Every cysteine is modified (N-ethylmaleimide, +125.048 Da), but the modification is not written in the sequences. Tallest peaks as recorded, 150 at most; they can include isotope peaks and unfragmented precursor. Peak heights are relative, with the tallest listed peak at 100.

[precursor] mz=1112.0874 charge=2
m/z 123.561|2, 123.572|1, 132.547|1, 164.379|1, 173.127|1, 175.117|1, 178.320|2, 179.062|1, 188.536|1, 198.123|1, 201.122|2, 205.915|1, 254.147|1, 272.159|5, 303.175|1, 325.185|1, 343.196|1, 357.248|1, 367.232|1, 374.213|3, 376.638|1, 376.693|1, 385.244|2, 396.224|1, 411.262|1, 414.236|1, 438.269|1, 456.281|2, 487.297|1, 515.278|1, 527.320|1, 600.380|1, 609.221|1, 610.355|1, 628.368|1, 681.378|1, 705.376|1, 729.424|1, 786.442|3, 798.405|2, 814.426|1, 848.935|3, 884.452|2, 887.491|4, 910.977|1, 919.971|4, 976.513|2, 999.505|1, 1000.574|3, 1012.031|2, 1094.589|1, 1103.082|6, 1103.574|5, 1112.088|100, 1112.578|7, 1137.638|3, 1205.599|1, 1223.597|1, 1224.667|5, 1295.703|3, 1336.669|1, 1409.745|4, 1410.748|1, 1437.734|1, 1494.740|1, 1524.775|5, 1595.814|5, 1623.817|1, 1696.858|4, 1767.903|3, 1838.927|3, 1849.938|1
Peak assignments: 175.117 = y(1)+, 303.175 = y(3)+, 374.213 = y(4)+, 487.297 = y(5)+, 600.380 = y(6)+, 729.424 = y(7)+, 786.442 = y(8)+, 887.491 = y(9)+, 1000.574 = y(10)+, 1137.638 = y(11)+, 1224.667 = y(12)+, 1295.703 = y(13)+, 1409.745 = y(14)+, 705.376 = y(14)++, 1524.775 = y(15)+, 1595.814 = y(16)+, 798.405 = y(16)++, 1696.858 = y(17)+, 848.935 = y(17)++, 1767.903 = y(18)+, 884.452 = y(18)++, 1838.927 = y(19)+, 919.971 = y(19)++, 976.513 = y(20)++, 1012.031 = y(21)++, 201.122 = b(2)+, 272.159 = b(3)+, 385.244 = b(4)+, 456.281 = b(5)+, 527.320 = b(6)+, 628.368 = b(7)+, 814.426 = b(9)+, 999.505 = b(11)+, 1223.597 = b(13)+, 1336.669 = b(14)+, 1437.734 = b(15)+, 1494.740 = b(16)+, 1849.938 = b(19)+, 910.977 = y(19)-H2O++, 254.147 = b(3)-H2O+, 367.232 = b(4)-H2O+, 438.269 = b(5)-H2O+, 610.355 = b(7)-H2O+, 1205.599 = b(13)-H2O+, 173.127 = a(2)+, 357.248 = a(4)+, 1103.082 = prec-H2O++, 1112.088 = prec++, 1410.748 = y(14)+ iso1
Best hit: SLAIAATADNASHLTGELIAGAR (99%)
Modified residues: none
Calculated monoisotopic mass: 2222.1655 Da
Precursor mass error: -2.4 ppm
Backbone bonds with an ion: 20 of 22
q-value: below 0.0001
Peptide ends: one end was not made by the enzyme
Stretches of unproven order: S1-L2, G21-A22

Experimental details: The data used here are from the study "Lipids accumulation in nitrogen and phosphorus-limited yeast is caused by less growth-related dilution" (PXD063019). Species listed for the study: Yarrowia lipolytica and Rhodotorula toruloides. Digestion: trypsin. Precursors were fragmented using HCD.